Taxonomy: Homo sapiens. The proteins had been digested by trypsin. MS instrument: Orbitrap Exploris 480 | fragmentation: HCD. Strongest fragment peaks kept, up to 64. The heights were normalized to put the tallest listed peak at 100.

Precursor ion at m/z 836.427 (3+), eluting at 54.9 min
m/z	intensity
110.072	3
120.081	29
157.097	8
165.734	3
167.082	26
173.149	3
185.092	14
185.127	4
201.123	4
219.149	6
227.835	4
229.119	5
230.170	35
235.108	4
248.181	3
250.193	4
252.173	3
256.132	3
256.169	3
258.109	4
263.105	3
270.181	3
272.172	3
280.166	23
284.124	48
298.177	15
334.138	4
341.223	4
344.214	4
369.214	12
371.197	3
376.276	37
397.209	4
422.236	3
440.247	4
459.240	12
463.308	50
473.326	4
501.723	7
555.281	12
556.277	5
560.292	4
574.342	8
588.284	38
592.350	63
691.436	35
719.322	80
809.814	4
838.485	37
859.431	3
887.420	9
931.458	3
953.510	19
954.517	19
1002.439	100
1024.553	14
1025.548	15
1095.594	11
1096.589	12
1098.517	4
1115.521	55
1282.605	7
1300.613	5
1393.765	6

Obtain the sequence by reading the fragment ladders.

For precursor m/z 836.427 and charge 3+: neutral mass 2506.259 Da.

With water plus a proton (19.018) as the starting point, the y ladder from the C-terminus reads:
y1 376.276: +357.258 = K(+229.16)
y2 463.308: +87.032 = S
y3 592.350: +129.042 = E
y5 838.485: +246.135 = a gap that may be F + V (this step gives no order)
y6 953.510: +115.025 = D
y7 1024.553: +71.043 = A
y8 1095.594: +71.041 = A
MH+ - last y ion: 1411.67 = residues left unassigned

Start at 1.007 (a proton) and follow the b series from the N-terminus:
b1 344.214: +343.207 = N with the terminal +229.16
b2 459.240: +115.026 = D
b3 588.284: +129.044 = E
b4 719.322: +131.038 = M
b6 887.420: +168.098 = a gap that may be A + P (this step gives no order)
b7 1002.439: +115.019 = D
b8 1115.521: +113.082 = L/I

Given the precursor mass, the b ion at 1115.521 and the y ion at 1095.594 break bonds that are 297.16 apart: residues left unassigned

Putting the steps together: (tmt)-NDEM{168.098}DL{297.16}AAD{246.135}ESK(tmt). This is not a full sequence. L is written for L/I.

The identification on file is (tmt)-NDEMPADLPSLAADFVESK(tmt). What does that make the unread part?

- PA: calculated 168.090, observed 168.098
- PSL: calculated 297.169, observed 297.16
- FV: calculated 246.137, observed 246.135
Whole peptide: calculated 2506.267 Da, measured 2506.259.

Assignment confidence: 99%
Fragment ions: 376.276 [y1 +K(tmt)] | 463.308 [y2 +S] | 592.350 [y3 +E] | 838.485 [y5 +FV] | 953.510 [y6 +D] | 1024.553 [y7 +A] | 1095.594 [y8 +A] | 344.214 [b1 +(tmt)-N] | 459.240 [b2 +D] | 588.284 [b3 +E] | 719.322 [b4 +M] | 887.420 [b6 +PA] | 1002.439 [b7 +D] | 1115.521 [b8 +L] | 574.342 [y3-H2O] | 560.292 [a3] | 157.097 [PS-CO internal] | 167.082 [PS-H2O internal] | 185.092 [PS internal] | 185.127 [LA internal] | 201.123 [SL internal] | 229.119 [DL internal] | 235.108 [DF-CO internal] | 258.109 [AAD internal] | 263.105 [DF internal] | 280.166 [LPS-H2O internal] | 284.124 [PAD internal] | 298.177 [LPS internal] | 334.138 [ADF internal] | 369.214 [PSLA internal] | 397.209 [PADL internal] | 440.247 [PSLAA internal] | 555.281 [PSLAAD internal] | 120.081 [Imm-F] | 230.170 [cleaved tag] | 954.517 [y6 isotope] | 1025.548 [y7 isotope] | 1096.589 [y8 isotope]